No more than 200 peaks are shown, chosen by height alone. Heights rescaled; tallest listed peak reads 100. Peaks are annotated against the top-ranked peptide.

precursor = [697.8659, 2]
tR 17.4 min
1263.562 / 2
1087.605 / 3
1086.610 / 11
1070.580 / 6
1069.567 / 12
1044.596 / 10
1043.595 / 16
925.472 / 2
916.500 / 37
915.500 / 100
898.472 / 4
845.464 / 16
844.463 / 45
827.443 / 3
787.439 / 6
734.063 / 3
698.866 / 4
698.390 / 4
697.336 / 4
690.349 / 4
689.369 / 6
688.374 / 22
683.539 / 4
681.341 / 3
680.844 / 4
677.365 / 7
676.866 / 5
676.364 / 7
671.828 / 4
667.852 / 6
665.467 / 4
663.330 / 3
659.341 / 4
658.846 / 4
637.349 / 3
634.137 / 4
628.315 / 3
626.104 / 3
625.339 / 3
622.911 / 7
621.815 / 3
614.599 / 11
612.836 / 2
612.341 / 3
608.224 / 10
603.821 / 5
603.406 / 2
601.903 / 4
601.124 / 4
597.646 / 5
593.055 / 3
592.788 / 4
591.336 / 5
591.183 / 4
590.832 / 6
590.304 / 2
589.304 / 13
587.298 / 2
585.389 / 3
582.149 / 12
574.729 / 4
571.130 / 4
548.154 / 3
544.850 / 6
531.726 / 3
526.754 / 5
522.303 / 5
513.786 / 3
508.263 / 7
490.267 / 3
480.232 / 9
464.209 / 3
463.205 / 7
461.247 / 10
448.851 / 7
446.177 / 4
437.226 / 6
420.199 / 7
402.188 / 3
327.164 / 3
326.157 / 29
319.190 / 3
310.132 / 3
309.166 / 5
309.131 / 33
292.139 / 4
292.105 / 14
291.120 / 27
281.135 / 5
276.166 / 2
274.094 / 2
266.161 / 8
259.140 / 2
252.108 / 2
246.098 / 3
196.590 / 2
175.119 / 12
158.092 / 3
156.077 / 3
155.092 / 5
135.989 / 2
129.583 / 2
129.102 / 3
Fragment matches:
y1	175.119
y2	276.166
y4	461.247
y5	589.304
y6	688.374
y7	787.439
y8	844.463
y9	915.500
y10	1086.610
b3	309.131
b4	480.232
y1-NH3	158.092
y2-NH3	259.140
y8-NH3	827.443
y9-NH3	898.472
y10-NH3	1069.567
y11-NH3++	603.821
b3-H2O	291.120
b3-NH3	292.105
b4-NH3	463.205
a3	281.135
internal NH	252.108
internal HK(+43.01)	309.166
internal HK(+43.01)AG	437.226
b3 isotope	310.132
b4-NH3 isotope	464.209
y5 isotope	590.304
y8 isotope	845.464
y9 isotope	916.500
y10 isotope	1087.605
Proposed peptide: GNHK(+43.01)AGVVQGQTR (prob. 0.90)
PTMs: carbamylation on K4; Monoisotopic mass: 1393.7175 Da; Precursor mass error: -0.2 ppm; Bond coverage: 9 of 12; Organism: Salpingoeca rosetta

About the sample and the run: Protease for the digest: trypsin.